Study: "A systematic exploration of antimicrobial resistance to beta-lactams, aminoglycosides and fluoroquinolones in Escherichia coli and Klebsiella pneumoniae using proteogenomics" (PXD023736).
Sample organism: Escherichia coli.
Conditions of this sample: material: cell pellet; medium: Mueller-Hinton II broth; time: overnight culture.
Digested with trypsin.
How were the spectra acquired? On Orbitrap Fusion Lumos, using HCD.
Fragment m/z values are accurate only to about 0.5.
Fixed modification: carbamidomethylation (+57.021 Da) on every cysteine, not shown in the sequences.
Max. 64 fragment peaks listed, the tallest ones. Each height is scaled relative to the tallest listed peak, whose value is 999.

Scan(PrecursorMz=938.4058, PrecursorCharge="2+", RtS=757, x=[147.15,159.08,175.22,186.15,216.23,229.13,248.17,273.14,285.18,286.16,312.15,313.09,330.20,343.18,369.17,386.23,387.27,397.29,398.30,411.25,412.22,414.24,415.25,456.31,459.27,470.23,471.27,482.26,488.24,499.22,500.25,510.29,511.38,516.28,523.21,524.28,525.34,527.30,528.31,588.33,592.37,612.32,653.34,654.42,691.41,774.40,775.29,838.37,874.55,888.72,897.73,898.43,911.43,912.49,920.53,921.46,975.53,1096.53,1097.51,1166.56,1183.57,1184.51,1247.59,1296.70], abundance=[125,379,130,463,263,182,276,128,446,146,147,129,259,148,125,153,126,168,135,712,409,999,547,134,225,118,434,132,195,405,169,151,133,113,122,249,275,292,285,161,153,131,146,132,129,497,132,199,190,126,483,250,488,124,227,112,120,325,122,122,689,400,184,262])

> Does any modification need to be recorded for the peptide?
Yes, the peptide has oxidation on M16.

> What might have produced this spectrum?
QSNWLSGQHGEEGGSM[+15.9949]R (confident)

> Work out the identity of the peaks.
  159.08 immonium W
  175.22 y1
  216.23 b2
  312.15 b3-H2O
  330.20 b3
  488.24 a4 or y9 2+
  499.22 b4-NH3
  500.25 b4-NH3 isotope
  516.28 b4
  523.21 y5
  612.32 b5-NH3
  838.37 y8
  874.55 y16 2+
  975.53 y9
  1247.59 y12

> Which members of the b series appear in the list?
b2, b3 and b4.

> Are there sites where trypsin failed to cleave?
None were missed.